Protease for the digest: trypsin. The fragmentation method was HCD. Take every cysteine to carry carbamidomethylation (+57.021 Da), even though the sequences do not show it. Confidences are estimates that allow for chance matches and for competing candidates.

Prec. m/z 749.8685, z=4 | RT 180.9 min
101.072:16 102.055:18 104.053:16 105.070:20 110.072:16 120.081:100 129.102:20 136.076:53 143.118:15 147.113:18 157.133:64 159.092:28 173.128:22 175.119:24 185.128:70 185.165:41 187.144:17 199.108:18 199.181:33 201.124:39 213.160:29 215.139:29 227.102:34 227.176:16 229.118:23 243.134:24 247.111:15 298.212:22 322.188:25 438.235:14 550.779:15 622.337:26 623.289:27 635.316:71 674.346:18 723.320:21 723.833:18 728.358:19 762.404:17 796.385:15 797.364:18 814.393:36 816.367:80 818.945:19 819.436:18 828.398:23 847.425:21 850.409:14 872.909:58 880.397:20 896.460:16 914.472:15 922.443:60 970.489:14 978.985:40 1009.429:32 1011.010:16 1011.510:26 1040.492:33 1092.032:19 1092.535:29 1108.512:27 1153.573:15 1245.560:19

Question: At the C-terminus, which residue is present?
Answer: It is arginine (R).

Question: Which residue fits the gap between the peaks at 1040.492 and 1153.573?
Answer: The spacing of 113.081 matches leucine or isoleucine (L/I), whose residue mass is 113.084.

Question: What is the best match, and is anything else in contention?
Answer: ALLEGESNPEIVIWAEHVENMPSEFR, probability 99%

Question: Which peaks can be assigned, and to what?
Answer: 102.06 is immonium E, 104.05 is immonium M, 110.07 is immonium H, 120.08 is immonium F, 157.13 is a2, 159.09 is immonium W, 175.12 is y1, 185.13 is b2, 185.17 is int(IV-CO), 199.11 is int(PE-CO), 199.18 is int(LL-CO), 201.12 is int(VE-CO), 213.16 is int(IV), 215.14 is int(LE-CO), 227.10 is int(PE), 227.18 is int(LL), 229.12 is int(VE), 243.13 is int(LE), 298.21 is b3, 322.19 is y2, 623.29 is y10++, 635.32 is y5, 723.32 is y12++, 728.36 is y18+++, 796.39 is b8-H2O, 797.36 is b8-NH3, 814.39 is b8, 816.37 is y13++, 872.91 is y14++, 880.40 is y7, 922.44 is y15++, 978.99 is y16++, 1040.49 is b10, 1092.03 is y18++, 1092.54 is y18++ 13C, 1108.51 is y9, 1153.57 is b11, 1245.56 is y10

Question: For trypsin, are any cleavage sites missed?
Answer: Missed sites: 0.

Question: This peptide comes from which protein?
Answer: Synemin (SYNM, O15061), residues 313 to 338.